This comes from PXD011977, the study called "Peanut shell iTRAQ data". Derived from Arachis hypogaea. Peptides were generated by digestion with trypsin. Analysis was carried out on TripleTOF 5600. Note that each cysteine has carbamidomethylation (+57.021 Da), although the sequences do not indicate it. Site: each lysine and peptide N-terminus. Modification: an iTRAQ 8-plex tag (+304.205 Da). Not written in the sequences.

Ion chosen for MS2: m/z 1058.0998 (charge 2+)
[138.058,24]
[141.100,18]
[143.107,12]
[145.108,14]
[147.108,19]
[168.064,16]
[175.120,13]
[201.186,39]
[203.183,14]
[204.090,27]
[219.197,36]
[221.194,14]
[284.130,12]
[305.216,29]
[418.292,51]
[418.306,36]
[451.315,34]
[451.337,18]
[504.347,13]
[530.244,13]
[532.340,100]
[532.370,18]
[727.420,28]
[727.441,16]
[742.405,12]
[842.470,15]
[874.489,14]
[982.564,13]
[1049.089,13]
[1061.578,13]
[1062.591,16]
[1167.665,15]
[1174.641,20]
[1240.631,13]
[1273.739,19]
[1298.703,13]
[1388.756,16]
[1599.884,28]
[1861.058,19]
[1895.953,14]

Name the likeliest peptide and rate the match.
  LNPGMMLLVDFEK - 99%

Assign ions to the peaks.
b2+ = 532.340 | b1+ = 418.292 | y1+ = 451.315 | y3+ = 727.420 | b8+ = 1174.641 | b9+ = 1273.739 | b10+ = 1388.756 | b7+ 13C = 1062.591 | y4+ = 842.470 | precursor-H2O++ = 1049.089 | b7+ = 1061.578 | int. PGMML = 530.244 | a2+ = 504.347

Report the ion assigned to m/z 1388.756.
The ion observed at m/z 1388.756 is b10+. It represents the first 10 residues (LNPGMMLLVD), charge 1+.

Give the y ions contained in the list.
y1, y3 and y4.